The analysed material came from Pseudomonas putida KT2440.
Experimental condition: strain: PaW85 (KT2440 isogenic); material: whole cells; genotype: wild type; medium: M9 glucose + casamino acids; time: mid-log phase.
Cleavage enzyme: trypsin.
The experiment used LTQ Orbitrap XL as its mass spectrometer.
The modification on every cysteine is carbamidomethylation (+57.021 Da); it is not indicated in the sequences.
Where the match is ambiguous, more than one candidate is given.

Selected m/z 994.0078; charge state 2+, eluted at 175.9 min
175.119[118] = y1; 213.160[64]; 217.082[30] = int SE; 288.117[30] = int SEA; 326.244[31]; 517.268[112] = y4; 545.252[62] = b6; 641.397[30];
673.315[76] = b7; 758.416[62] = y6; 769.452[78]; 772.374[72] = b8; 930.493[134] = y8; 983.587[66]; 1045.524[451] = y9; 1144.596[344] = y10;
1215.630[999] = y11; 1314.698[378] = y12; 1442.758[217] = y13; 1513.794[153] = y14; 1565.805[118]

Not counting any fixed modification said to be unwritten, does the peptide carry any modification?
Nope.

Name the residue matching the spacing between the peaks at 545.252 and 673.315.
Difference 128.063, in line with glutamine (Q) (residue mass 128.059).

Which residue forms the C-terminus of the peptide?
That is arginine (R).

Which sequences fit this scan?
SAVSEAQVAVDTAQLNLDR (99%)

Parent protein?
Efflux pump (PP_0178, Q88RF2), residues 135 to 153.

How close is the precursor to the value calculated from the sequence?
Theoretical m/z = 994.0082, thus error = -0.4 ppm.

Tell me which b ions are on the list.
b6, b7 and b8.